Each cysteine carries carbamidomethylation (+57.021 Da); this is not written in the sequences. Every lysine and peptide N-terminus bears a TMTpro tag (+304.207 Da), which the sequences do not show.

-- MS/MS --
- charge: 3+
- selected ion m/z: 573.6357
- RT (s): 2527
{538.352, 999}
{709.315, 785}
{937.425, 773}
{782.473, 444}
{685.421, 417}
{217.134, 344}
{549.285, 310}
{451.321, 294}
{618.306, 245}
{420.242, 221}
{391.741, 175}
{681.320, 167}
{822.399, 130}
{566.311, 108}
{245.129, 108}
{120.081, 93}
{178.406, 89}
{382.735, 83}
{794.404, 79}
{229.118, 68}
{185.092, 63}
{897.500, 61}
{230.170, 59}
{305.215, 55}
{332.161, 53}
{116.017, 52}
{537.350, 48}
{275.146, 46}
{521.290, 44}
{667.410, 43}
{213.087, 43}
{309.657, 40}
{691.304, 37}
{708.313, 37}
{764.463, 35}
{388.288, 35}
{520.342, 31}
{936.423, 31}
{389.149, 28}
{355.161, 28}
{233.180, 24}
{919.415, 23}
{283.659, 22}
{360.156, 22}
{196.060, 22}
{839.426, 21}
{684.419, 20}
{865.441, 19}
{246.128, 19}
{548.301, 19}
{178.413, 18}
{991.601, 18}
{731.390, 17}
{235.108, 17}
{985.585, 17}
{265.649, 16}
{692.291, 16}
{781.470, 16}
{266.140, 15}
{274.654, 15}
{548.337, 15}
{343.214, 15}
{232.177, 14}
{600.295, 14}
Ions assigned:
- F immonium, 120.081
- DP-CO internal, 185.092
- DP internal, 213.087
- PF-CO internal, 217.134
- ID internal, 229.118
- FS internal, 235.108
- PF internal, 245.129
- cleaved tag, 305.215
- PFS internal, 332.161
- y3^2+, 343.214
- DPF internal, 360.156
- y4-H2O^2+, 382.735
- CID internal, 389.149
- y4^2+, 391.741
- b1, 420.242
- y1, 451.321
- y2-H2O, 520.342
- a2, 521.290
- y2, 538.352
- b2, 549.285
- y3-H2O, 667.410
- a3, 681.320
- y3, 685.421
- b3-H2O, 691.304
- b3, 709.315
- y4-H2O, 764.463
- y4, 782.473
- a4, 794.404
- b4, 822.399
- y5, 897.500
- b5-H2O, 919.415
- b5, 937.425
Suggested sequence: DECIDPFSK
P(correct): 0.99
Mods: only the fixed ones
Chemical formula: C63[13C]14H121N13[15N]4O24S
Calculated monoisotopic mass: 1717.8842 Da
Intensity explained: 84%
Backbone bonds with an ion: 8 of 8
Source protein: RNA polymerase II subunit A C-terminal domain phosphatase (CTDP1, Q9Y5B0)
Residues: 275-283

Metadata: Taxonomy: Homo sapiens. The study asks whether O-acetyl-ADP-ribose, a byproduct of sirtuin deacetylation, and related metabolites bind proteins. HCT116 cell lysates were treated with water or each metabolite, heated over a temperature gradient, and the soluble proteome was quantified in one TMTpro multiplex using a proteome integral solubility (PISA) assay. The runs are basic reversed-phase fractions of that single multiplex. Experimental condition: strain: HCT116; material: cell lysate; extract: soluble fraction after 48-58 °C heat gradient; multiplexed treatments: water control, O-acetyl-ADP-ribose, ADP-ribose, nicotinamide, NAD, AMP (1 mM each). Proteolytic enzyme: trypsin. Fragment spectra were generated by HCD and measured on Orbitrap Fusion Lumos.